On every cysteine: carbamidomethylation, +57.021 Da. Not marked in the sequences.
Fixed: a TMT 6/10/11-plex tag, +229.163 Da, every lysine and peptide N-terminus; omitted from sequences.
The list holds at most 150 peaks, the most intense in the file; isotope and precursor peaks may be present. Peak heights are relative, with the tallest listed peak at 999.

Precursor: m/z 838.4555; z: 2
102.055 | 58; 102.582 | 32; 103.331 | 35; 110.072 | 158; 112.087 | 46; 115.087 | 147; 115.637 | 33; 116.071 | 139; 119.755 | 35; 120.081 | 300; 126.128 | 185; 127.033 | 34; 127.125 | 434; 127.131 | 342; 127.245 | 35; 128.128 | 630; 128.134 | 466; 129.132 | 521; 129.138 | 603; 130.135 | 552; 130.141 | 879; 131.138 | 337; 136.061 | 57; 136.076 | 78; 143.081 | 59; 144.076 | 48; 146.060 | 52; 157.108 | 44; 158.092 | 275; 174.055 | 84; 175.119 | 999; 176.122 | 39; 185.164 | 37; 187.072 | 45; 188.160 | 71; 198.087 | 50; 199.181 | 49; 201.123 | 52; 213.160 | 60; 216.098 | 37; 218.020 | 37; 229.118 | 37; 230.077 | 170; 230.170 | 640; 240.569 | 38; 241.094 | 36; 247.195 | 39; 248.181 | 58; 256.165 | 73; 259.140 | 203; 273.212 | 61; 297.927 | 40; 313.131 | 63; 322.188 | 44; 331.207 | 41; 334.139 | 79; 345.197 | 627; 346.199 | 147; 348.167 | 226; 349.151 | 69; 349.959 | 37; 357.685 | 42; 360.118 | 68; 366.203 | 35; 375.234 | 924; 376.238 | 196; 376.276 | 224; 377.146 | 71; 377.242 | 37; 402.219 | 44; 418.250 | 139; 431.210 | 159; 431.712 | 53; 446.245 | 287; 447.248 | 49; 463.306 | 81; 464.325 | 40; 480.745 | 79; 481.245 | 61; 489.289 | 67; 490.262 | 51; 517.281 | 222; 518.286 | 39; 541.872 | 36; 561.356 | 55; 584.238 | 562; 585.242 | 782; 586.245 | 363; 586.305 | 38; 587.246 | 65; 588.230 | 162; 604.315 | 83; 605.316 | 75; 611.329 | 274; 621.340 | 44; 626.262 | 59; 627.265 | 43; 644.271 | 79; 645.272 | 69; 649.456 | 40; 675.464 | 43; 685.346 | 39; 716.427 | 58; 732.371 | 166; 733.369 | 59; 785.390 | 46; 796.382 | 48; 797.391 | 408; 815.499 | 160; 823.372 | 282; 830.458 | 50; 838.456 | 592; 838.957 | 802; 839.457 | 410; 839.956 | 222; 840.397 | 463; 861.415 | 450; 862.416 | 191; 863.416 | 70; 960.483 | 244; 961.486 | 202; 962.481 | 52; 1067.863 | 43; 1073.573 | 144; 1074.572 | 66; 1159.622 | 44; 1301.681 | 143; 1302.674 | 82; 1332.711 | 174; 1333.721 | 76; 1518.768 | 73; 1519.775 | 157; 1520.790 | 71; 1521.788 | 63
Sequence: DTASQEVLIDVTR [99%]
Monoisotopic mass: 1674.8991 Da | Precursor mass error: -1.6 ppm | Explained intensity: 63% | Cleavages seen: 11 of 12 | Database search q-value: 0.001 | Precursor neutral mass: 1674.896 Da | Order taken from the database: V11-T12
Identified fragments: 175.119: y(1) +R, 375.234: y(3) +VT, 490.262: y(4) +D, 716.427: y(6) +LI, 815.499: y(7) +V, 1159.622: y(10) +SQE, 345.197: b(1) +D, 446.245: b(2) +T, 517.281: b(3) +A, 604.315: b(4) +S, 732.371: b(5) +Q, 861.415: b(6) +E, 960.483: b(7) +V, 1073.573: b(8) +L, 1301.681: b(10) +ID, 157.108: y(1)-18, 158.092: y(1)-17, 259.140: y(2)-17, 586.305: b(4)-18, 418.250: a(2), 489.289: a(3), 838.456: precursor(2+), 102.055: imm(E), 112.087: imm(R-17), 230.170: tag ion, 126.128: reporter, 127.125: reporter, 127.131: reporter, 128.128: reporter, 128.134: reporter, 129.132: reporter, 129.138: reporter, 130.135: reporter, 130.141: reporter, 131.138: reporter, 176.122: y(1)+i, 346.199: b(1)+i, 376.238: y(3)+i, 377.242: y(3)+2i, 447.248: b(2)+i, 518.286: b(3)+i, 733.369: b(5)+i, 838.957: precursor(2+)+i, 839.457: precursor(2+)+2i, 839.956: precursor(2+)+3i, 862.416: b(6)+i, 863.416: b(6)+2i, 961.486: b(7)+i, 962.481: b(7)+2i, 1074.572: b(8)+i, 1302.674: b(10)+i

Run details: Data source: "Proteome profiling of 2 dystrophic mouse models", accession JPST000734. Sample: Mus musculus. Sample conditions: strain: C57BL/6 background; material: tibialis anterior muscle; health: mixed: healthy and Duchenne muscular dystrophy models; time: 16 weeks of age; multiplexed genotypes: wild type, mdx, mdx52 (3 mice each); fraction: IEF fraction 09. Proteolytic enzyme: trypsin. These are HCD spectra acquired on Q Exactive.